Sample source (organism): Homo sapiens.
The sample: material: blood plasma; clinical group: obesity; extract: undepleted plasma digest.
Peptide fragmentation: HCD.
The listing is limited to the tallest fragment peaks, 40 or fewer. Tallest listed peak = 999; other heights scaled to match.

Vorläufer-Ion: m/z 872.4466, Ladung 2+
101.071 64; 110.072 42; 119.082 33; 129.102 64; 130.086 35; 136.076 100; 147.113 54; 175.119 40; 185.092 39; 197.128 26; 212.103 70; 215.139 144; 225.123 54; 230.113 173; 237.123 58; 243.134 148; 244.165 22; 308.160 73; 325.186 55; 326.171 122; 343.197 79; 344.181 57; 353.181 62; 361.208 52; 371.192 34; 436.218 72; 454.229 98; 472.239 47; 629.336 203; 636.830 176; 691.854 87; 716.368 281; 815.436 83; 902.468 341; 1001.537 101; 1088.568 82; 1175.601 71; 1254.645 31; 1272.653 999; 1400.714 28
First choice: ELTQPSSVSVSPGQTAR, 99%
Mods: none | Elemental formula: C72H122N22O28 | Monoisotopic mass: 1742.8799 Da | Mass error: -0.7 ppm | Intensity explained: 84% | Backbone bonds with an ion: 11 of 16 | Source protein: Immunoglobulin lambda variable 3-27 (IGLV3-27, P01718) | Taxon: Homo sapiens | Measured neutral mass: 1742.879 Da
Matched peaks:
101.071 64 imm Q; 110.072 42 ?; 119.082 33 ?; 129.102 64 ?; 130.086 35 ?; 136.076 100 ?; 147.113 54 ?; 175.119 40 y1; 185.092 39 internal PS; 197.128 26 ?; 212.103 70 internal TQ-H2O; 215.139 144 a2; 225.123 54 b2-H2O; 230.113 173 internal TQ; 237.123 58 ?; 243.134 148 b2; 244.165 22 ?; 308.160 73 ?; 325.186 55 internal LTQ-H2O; 326.171 122 b3-H2O; 343.197 79 internal LTQ; 344.181 57 b3; 353.181 62 ?; 361.208 52 ?; 371.192 34 internal PSSV; 436.218 72 ?; 454.229 98 b4-H2O; 472.239 47 b4; 629.336 203 y6; 636.830 176 y13²⁺; 691.854 87 y14-H2O²⁺; 716.368 281 y7; 815.436 83 y8; 902.468 341 y9; 1001.537 101 y10; 1088.568 82 y11; 1175.601 71 y12; 1254.645 31 y13-H2O; 1272.653 999 y13; 1400.714 28 y14